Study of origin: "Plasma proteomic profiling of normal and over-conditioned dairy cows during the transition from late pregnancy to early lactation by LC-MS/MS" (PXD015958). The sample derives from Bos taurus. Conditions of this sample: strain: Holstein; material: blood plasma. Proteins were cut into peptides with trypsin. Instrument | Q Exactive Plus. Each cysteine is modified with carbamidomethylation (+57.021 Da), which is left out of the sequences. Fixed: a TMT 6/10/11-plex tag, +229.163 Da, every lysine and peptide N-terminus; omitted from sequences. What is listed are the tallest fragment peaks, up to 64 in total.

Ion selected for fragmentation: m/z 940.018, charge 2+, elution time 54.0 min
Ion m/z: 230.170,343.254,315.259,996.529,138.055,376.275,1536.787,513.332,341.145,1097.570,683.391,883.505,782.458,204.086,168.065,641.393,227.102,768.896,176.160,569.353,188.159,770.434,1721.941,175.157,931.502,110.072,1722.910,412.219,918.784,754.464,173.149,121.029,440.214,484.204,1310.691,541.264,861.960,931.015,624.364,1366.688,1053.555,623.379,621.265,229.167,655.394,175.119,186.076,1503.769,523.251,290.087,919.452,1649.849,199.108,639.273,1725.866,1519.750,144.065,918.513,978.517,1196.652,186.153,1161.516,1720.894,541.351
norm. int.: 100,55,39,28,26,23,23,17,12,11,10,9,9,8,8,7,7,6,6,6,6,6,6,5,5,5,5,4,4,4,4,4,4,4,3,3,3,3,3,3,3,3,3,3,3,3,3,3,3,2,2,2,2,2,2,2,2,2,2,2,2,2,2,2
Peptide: LPENVTPEEQHK - 0.99
Modifications: only the fixed ones; Molecular formula: C77[13C]8H137N19[15N]2O26; Measured neutral mass: 1878.021 Da; Residues whose order the peaks leave open: P2-E3, P7-E8
Marked peaks: {"y1+": 376.275, "y2+": 513.332, "y3+": 641.393, "y4+": 770.434, "y6+": 996.529, "y7+": 1097.570, "y8+": 1196.652, "y9+": 1310.691, "y11+": 1536.787, "y11++": 768.896, "b1+": 343.254, "b3+": 569.353, "b4+": 683.391, "b5+": 782.458, "b6+": 883.505, "b10+": 1366.688, "b11+": 1503.769, "y3-H2O+": 623.379, "y3-NH3+": 624.364, "y6-H2O+": 978.517, "y11-NH3+": 1519.750, "a1+": 315.259, "a3+": 541.351, "a4+": 655.394, "a5+": 754.464, "precursor-H2O++": 931.015, "precursor-NH3++": 931.502, "TP internal": 199.108, "PE internal": 227.102, "PEN internal": 341.145, "NVTP internal": 412.219, "PENV internal": 440.214, "PEEQ internal": 484.204, "PENVT internal": 541.264, "PEEQH internal": 621.265, "imm H": 110.072, "whole tag": 230.170}